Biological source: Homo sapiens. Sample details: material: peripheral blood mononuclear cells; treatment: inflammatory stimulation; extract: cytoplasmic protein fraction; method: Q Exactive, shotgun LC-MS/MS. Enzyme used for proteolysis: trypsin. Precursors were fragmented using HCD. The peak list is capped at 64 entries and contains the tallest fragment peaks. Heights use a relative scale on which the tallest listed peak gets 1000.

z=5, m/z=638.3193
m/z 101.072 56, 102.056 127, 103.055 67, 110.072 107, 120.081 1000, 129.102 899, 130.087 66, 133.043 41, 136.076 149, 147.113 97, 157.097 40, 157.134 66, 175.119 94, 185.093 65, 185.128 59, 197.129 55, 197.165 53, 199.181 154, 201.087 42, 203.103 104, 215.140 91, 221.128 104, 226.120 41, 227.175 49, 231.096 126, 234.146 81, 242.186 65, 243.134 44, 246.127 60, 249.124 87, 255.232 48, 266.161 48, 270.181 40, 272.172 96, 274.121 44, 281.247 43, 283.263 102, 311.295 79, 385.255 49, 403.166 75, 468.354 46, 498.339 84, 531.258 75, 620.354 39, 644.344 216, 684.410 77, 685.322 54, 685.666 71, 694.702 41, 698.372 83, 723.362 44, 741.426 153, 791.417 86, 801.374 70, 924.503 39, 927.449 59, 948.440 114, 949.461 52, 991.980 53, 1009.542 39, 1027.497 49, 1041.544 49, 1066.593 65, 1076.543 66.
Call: KC[+57.0215]LELFTELAEDKENYKKFYEQFSK [high, 90%]
Monoisotopic mass: 3186.5584 Da
Organism: Homo sapiens
Neutral mass: 3186.560 Da
Stretches of unproven order: K1-E4, T7-L9, D12-K17, Y20-F23
Ions assigned:
- imm Q, 101.072
- imm E, 102.056
- imm F, 120.081
- y1-H2O, 129.102
- y1-NH3, 130.087
- imm C(cam), 133.043
- imm Y, 136.076
- y1, 147.113
- y2, 234.146
- int(C[+57.0215]LE), 403.166
- b4, 531.258
- b5, 644.344
- y16 3+, 685.322
- b6, 791.417
- y6, 801.374
- y14 2+, 927.449
- y7, 948.440
- y15 2+, 991.980
- y16 2+, 1027.497
- y8, 1076.543